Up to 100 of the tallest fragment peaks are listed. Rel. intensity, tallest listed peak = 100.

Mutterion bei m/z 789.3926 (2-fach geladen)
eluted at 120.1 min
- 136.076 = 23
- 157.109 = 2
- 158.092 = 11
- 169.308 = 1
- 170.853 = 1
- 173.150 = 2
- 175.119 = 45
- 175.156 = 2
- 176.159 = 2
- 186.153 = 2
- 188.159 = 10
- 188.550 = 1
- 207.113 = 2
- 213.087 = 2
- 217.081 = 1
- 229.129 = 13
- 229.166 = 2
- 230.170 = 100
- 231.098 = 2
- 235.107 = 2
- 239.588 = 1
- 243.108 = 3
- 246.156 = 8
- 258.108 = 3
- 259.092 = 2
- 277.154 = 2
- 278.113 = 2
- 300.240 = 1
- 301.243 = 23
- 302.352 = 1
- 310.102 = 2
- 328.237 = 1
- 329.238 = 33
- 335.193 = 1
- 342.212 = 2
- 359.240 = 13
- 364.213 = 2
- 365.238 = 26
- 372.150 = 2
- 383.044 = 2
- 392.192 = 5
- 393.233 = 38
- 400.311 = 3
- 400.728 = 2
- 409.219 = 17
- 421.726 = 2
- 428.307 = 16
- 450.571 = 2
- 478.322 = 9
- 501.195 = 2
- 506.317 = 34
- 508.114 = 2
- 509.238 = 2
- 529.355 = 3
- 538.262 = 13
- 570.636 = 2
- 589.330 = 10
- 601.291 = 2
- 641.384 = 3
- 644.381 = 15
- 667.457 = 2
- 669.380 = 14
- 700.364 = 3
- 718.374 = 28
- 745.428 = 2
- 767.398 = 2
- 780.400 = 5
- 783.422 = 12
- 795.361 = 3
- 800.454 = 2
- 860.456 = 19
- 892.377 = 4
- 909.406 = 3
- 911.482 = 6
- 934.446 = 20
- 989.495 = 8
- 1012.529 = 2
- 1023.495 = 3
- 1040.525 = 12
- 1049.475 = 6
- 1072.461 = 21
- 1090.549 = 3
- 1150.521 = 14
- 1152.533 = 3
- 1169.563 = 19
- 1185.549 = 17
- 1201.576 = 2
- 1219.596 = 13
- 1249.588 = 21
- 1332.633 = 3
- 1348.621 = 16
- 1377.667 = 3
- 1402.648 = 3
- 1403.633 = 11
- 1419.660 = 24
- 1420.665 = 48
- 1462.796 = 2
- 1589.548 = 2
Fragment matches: 175.12: y(1) +R | 246.16: y(2) +A | 409.22: y(3) +Y | 538.26: y(4) +E | 795.36: y(6) +QE | 909.41: y(7) +N | 1072.46: y(8) +Y | 1185.55: y(9) +I | 393.23: b(1) +[+229.1629]-Y | 506.32: b(2) +I | 669.38: b(3) +Y | 783.42: b(4) +N | 911.48: b(5) +Q | 1040.53: b(6) +E | 1169.56: b(7) +E | 1332.63: b(8) +Y | 157.11: y(1)-H2O | 158.09: y(1)-NH3 | 229.13: y(2)-NH3 | 392.19: y(3)-NH3 | 892.38: y(7)-NH3 | 1023.50: b(6)-NH3 | 1152.53: b(7)-NH3 | 365.24: a(1) | 478.32: a(2) | 641.38: a(3) | 1012.53: a(6) | 207.11: internal YA-CO | 231.10: internal EE-CO | 235.11: internal YA | 243.11: internal NQ | 258.11: internal QE | 259.09: internal EE | 277.15: internal IY | 278.11: internal YN | 372.15: internal NQE | 501.20: internal NQEE | 136.08: Imm-Y | 230.17: tag ion
Proposed peptide: [+229.1629]-YIYNQEEYAR
Probability correct: 0.99
Modifications: a TMT 6/10/11-plex tag on the N-terminus | Precursor mass error: -1.1 ppm | Bonds covered: 9 of 9 | Protein: HLA class II histocompatibility antigen, DR beta 4 chain (HLA-DRB4, P13762) | Location: 59-68 | Neutral mass: 1576.771 Da | Stretches of unproven order: none
Likely interfering peptide: [+229.1629]-VVTDTDETELAR/2 at m/z 789.42, with 359.24: y(3) | 428.31: b(2) | 529.36: b(3) | 589.33: y(5) | 644.38: b(4) | 718.37: y(6) | 745.43: b(5) | 860.46: b(6) | 934.45: y(8) | 989.50: b(7) | 1049.48: y(9) | 1090.55: b(8) | 1150.52: y(10) | 1249.59: y(11)

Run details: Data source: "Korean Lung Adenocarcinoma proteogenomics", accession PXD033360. Species of origin: Homo sapiens. Recorded for this sample: material: lung tissue; clinical group: never-smoker lung adenocarcinoma without EGFR or ALK alteration; extract: tryptic peptides, high-pH reversed-phase fraction, global proteome; fraction: 10. Proteins were proteolysed with trypsin. Instrument used: Q Exactive. Fragmentation used: HCD.